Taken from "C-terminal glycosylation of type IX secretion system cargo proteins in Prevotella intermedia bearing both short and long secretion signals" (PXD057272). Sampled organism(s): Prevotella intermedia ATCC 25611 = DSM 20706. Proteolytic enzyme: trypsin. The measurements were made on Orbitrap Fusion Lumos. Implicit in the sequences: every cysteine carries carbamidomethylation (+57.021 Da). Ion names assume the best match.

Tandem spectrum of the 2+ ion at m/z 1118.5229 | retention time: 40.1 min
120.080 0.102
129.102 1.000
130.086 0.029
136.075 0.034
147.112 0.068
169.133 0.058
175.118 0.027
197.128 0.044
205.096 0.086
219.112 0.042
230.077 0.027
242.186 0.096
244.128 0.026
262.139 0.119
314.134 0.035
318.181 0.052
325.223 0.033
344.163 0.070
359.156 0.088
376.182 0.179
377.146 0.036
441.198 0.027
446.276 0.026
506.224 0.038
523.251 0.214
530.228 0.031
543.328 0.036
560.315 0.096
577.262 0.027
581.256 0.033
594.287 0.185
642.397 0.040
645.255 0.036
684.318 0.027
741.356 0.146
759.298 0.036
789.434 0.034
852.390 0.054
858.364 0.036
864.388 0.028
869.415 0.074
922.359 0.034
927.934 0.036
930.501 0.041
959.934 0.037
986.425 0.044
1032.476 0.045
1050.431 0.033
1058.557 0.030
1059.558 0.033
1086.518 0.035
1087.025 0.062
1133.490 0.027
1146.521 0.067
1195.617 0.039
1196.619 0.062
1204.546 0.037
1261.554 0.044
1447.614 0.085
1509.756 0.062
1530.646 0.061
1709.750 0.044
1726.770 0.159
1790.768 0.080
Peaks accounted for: y1-18 at 129.10, y4 at 523.25, y5 at 594.29, y3 at 376.18, y15-64 at 1726.77, y6 at 741.36, y2 at 262.14, F immonium at 120.08, IK internal at 242.19, y3-17 at 359.16, b2 at 205.10, y12 at 1447.61, y15 at 1790.77, y7 at 869.42, PVM[+15.9949] internal at 344.16, y1 at 147.11, y9 at 1146.52, precursor-64^2+i at 1087.03, y13-64 at 1530.65, PV-28 internal at 169.13, y7-17 at 852.39, b3 at 318.18, y8 at 1032.48, PV internal at 197.13, y10 at 1261.55, FA internal at 219.11, b6 at 642.40, y4-17 at 506.22, y16^2 at 959.93, y16-64^2 at 927.93, PVM[+15.9949]GED internal at 645.26, b5 at 543.33, FND internal at 377.15, precursor-64^2 at 1086.52, b7 at 789.43, Y immonium at 136.08, KPV internal at 325.22, PVM[+15.9949]GE internal at 530.23, y1-17 at 130.09, b12^2 at 684.32, DN internal at 230.08, y5-17 at 577.26, b4 at 446.28, y2-18 at 244.13
Matches:
1. FGIKPVM[+15.9949]GEDNYQFAFNDK (prob. 99%)
PTMs: oxidation on M7
Elemental formula: C102H146N24O31S
Precursor error: +0.3 ppm
Backbone bonds with an ion: 16 of 18
Neutral mass: 2235.031 Da
Apparently also in the isolation window: TPDLDAINAQHQAALDALNSR [z=2] - y1 at 175.12, b3 at 314.13, y5 at 560.32, y9 at 930.50, y10 at 1058.56, y11 at 1195.62